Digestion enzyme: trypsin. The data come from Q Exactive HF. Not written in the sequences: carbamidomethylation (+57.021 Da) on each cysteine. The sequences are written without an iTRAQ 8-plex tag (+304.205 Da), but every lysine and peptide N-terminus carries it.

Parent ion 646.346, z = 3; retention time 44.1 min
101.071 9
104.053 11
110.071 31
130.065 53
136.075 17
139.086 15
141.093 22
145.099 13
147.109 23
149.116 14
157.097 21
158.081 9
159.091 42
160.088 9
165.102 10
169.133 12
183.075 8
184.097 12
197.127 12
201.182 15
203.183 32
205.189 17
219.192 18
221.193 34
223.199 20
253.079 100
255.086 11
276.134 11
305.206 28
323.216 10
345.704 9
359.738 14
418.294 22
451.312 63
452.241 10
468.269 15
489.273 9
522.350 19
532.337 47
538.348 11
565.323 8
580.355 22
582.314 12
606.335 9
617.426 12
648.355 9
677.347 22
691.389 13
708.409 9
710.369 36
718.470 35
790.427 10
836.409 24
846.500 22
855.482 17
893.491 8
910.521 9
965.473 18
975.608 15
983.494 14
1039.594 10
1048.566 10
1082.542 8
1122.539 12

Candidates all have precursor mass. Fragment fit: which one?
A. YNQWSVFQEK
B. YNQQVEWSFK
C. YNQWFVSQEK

A fits best. Matches among the b and y ions: 8 for A, 4 for B and 6 for C.

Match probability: 0.99
Annotation:
  451.312 y1
  580.355 y2
  708.409 y3
  855.482 y4
  468.269 b1
  582.314 b2
  710.369 b3
  1082.542 b6
  691.389 y3-NH3
  345.704 y3-H2O 2+
  965.473 b5-H2O
  101.071 immonium Q
  136.075 immonium Y
  159.091 immonium W